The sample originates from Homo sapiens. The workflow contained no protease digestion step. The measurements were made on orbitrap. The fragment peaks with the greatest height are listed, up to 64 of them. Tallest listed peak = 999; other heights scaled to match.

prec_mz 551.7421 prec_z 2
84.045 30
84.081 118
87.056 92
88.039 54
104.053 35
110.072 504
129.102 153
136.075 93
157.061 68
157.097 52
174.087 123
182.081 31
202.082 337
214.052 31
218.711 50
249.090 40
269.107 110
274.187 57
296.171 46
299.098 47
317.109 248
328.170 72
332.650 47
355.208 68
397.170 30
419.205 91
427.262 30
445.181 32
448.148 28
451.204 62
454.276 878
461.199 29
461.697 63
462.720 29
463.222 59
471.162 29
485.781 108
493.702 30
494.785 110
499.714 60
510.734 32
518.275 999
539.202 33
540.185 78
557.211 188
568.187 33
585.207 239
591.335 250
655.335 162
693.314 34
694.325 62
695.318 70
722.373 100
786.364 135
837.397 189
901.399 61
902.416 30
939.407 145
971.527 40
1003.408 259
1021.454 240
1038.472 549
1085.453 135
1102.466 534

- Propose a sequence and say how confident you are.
  NSDMHPM[+15.9949]RV
Confidence: 99%

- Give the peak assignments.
  a1: 87.06
immonium D: 88.04
immonium M: 104.05
immonium H: 110.07
a2: 174.09
b2: 202.08
y2: 274.19
y5-CH4SO++: 296.17
b3-H2O: 299.10
b3: 317.11
y5++: 328.17
y7-CH4SO++: 419.21
b4: 448.15
y7++: 451.20
y4-CH4SO: 454.28
internal SDMH: 471.16
y4: 518.28
a5: 557.21
b5-NH3: 568.19
b5: 585.21
y5-CH4SO: 591.34
y5: 655.34
y6-CH4SO: 722.37
y7-CH4SO: 837.40
y7: 901.40

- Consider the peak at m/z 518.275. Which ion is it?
  At m/z 518.275: y4, corresponding to the last 4 residues (PMRV), charge 1+.